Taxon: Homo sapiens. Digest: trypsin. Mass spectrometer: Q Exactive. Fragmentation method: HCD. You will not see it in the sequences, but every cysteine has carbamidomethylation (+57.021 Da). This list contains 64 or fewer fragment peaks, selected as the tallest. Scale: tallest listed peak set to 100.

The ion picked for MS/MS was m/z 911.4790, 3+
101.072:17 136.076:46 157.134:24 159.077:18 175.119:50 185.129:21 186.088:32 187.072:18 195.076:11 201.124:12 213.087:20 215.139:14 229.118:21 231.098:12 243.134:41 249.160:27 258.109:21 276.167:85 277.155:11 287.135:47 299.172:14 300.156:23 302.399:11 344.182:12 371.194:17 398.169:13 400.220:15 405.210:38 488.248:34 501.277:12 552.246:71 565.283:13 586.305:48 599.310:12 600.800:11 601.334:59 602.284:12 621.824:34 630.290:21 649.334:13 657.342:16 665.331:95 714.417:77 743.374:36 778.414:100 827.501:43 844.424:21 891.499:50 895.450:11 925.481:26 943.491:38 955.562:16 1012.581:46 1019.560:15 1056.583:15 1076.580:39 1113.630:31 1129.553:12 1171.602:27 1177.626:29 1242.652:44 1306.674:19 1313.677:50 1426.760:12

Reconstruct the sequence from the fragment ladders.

A neutral mass of 2731.415 Da follows from the precursor at m/z 911.4790 with charge 3+.

The y ions, taken from the C-terminus, build up from water plus a proton (19.018):
y1 175.119: +156.101 = R
y2 276.167: +101.048 = T
y3 405.210: +129.043 = E
y4 552.246: +147.036 = M(+15.99)
y5 665.331: +113.085 = L/I
y6 778.414: +113.083 = L/I
y7 891.499: +113.085 = L/I
y8 1019.560: +128.061 = Q
y9 1076.580: +57.020 = G
y10 1177.626: +101.046 = T
y11 1306.674: +129.048 = E
Subtract the last y ion from the whole peptide (MH+): 1425.75 = residues not identified by this step

b series (read from the N-terminus; start 1.007, a proton):
b2 277.155: +276.148 = a gap, perhaps L/I + Y
b 630.290: +353.135 = residues not identified by this step
b 743.374: +113.084 = L/I
b 844.424: +101.050 = T
b 943.491: +99.067 = V
b 1056.583: +113.092 = L/I
b 1171.602: +115.019 = D
b 1313.677: +142.075 = perhaps A + A
b 1426.760: +113.083 = L/I

These steps get as far as [gap 276.148][gap 353.135]LTVLD[gap 142.075]LETGQLLLM(ox)ETR, leaving the gaps open. L = Leu or Ile.

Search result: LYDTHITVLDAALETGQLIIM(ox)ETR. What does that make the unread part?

276.148: LY, 276.147 by calculation
353.135: DTH, 353.134 by calculation
142.075: AA, 142.074 by calculation
Whole peptide: calculated 2731.410 Da, measured 2731.415.

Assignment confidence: confident, 99%
Fragment assignments:
101.072 → immonium Q
136.076 → immonium Y
157.134 → internal AL-28
159.077 → internal TG
175.119 → y1
185.129 → internal AL
186.088 → internal GQ
187.072 → internal DA
201.124 → internal TV
213.087 → internal ET-18
215.139 → internal IT
229.118 → internal LD
231.098 → internal ET
243.134 → internal LE
249.160 → a2
258.109 → internal DAA
276.167 → y2
277.155 → b2
287.135 → internal TGQ
299.172 → internal GQL
300.156 → internal LDA
344.182 → internal LET
371.194 → internal LDAA
400.220 → internal TGQL
405.210 → y3
488.248 → y4-64
501.277 → y8-18^2+
552.246 → y4
586.305 → b10^2+
601.334 → y5-64
621.824 → b11^2+
630.290 → b5
657.342 → b12^2+
665.331 → y5
714.417 → y6-64
743.374 → b6
778.414 → y6
827.501 → y7-64
844.424 → b7
891.499 → y7
925.481 → b8-18
943.491 → b8
955.562 → y8-64
1012.581 → y9-64
1019.560 → y8
1056.583 → b9
1076.580 → y9
1113.630 → y10-64
1171.602 → b10
1177.626 → y10
1306.674 → y11
1313.677 → b12
1426.760 → b13